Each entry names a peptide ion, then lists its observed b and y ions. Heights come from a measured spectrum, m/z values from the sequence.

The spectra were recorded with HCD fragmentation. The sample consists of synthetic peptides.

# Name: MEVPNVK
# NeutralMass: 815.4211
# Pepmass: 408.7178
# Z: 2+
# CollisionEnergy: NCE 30
m/z,intensity,assignment
147.113,50,y1
229.142,20,y4 2+
246.181,100,y2
261.090,490,b2
343.198,40,y6 2+
360.159,30,b3
360.224,80,y3
457.277,999,y4
556.345,460,y5
685.388,300,y6

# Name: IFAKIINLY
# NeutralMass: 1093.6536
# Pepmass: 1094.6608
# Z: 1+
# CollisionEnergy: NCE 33
m/z,intensity,assignment
261.160,320,b2
295.165,20,y2
332.197,270,b3
460.292,430,b4
573.376,999,b5
686.460,460,b6
763.471,60,y6
800.503,190,b7
834.508,30,y7
913.587,180,b8

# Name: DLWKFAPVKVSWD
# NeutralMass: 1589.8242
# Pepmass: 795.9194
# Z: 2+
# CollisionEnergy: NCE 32
m/z,intensity,assignment
134.045,20,y1
229.118,360,b2
320.124,519,y2
407.156,250,y3
415.198,519,b3
429.729,50,b7 2+
506.225,70,y4
588.824,370,y10 2+
592.845,210,b10 2+
634.320,529,y5
636.361,240,b11 2+
681.864,190,y11 2+
690.361,639,b5
733.388,150,y6
738.406,80,y12 2+
761.398,899,b6
830.441,999,y7
901.478,569,y8
957.519,310,b8
1048.546,569,y9
1085.614,100,b9
1176.641,270,y10
1184.683,160,b10
1271.715,110,b11
1362.720,30,y11

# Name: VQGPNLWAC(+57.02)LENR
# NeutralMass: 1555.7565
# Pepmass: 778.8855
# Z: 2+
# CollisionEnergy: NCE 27
m/z,intensity,assignment
175.119,50,y1
228.134,400,b2
285.156,130,b3
289.162,140,y2
382.208,110,b4
418.204,140,y3
496.251,30,b5
531.289,100,y4
609.336,120,b6
636.811,280,y10 2+
665.322,629,y11 2+
691.319,340,y5
729.351,170,y12 2+
762.356,859,y6
795.415,80,b7
866.452,30,b8
948.436,999,y7
1061.520,190,y8
1175.563,70,y9
1268.609,10,b11
1272.615,180,y10
1329.637,799,y11

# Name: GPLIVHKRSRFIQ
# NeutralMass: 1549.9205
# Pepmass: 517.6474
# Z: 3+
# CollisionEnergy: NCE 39
m/z,intensity,assignment
147.076,230,y1
155.081,659,b2
260.160,30,y2
268.166,180,b3
403.735,10,y6 2+
407.229,10,y3
467.783,40,y7 2+
536.312,170,y8 2+
563.330,30,y4
585.846,599,y9 2+
642.388,999,y10 2+
650.362,60,y5
698.930,899,y11 2+
747.457,20,y12 2+
806.463,10,y6
934.558,10,y7

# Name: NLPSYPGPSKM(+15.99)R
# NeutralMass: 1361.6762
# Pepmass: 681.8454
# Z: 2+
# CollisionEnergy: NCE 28
m/z,intensity,assignment
175.119,10,y1
228.134,100,b2
325.187,30,b3
394.708,70,y7 2+
476.239,70,y8 2+
568.282,999,y10 2+
624.824,40,y11 2+
691.356,30,y6
788.408,420,y7
951.472,30,y8
1038.504,40,y9
1135.556,270,y10